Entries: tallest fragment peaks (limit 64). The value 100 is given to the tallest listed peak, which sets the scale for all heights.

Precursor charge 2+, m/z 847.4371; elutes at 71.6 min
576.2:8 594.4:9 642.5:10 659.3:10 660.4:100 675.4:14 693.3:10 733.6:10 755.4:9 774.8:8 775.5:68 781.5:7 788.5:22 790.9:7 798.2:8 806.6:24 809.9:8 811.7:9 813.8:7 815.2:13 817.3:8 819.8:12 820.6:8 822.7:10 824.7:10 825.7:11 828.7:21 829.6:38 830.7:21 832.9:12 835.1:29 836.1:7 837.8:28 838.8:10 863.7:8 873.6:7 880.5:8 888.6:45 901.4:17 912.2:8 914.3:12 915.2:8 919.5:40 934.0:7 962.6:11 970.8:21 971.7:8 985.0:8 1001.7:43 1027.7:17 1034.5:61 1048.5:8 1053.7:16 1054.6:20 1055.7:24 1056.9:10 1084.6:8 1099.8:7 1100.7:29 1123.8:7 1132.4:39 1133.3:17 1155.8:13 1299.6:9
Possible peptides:
1. ESYDVVILDPPAFTK - highly likely, 90%
Mods: none; Formula: C79H120N16O25; Calculated mass: 1692.8611 Da; Precursor error: -0.8 ppm; Bonds covered: 6 of 14; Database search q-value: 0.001; Species: Butyrivibrio fibrisolvens; Measured neutral mass: 1692.860 Da; Residues the ladder does not order: E1-V5, P10-A12, F13-K15
Peak annotations:
m/z 576.2: b5-H2O
m/z 594.4: b5
m/z 660.4: y6
m/z 675.4: b6-H2O
m/z 693.3: b6
m/z 775.5: y7
m/z 788.5: b7-H2O
m/z 806.6: b7
m/z 888.6: y8
m/z 919.5: b8
m/z 1001.7: y9
m/z 1034.5: b9
m/z 1100.7: y10
m/z 1299.6: b12

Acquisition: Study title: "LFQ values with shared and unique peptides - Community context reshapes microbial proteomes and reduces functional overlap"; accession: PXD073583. Conditions of this sample: medium: YCFA medium. Digested with trypsin. Fragmentation by CID. Fragment tolerance: 0.5 m/z.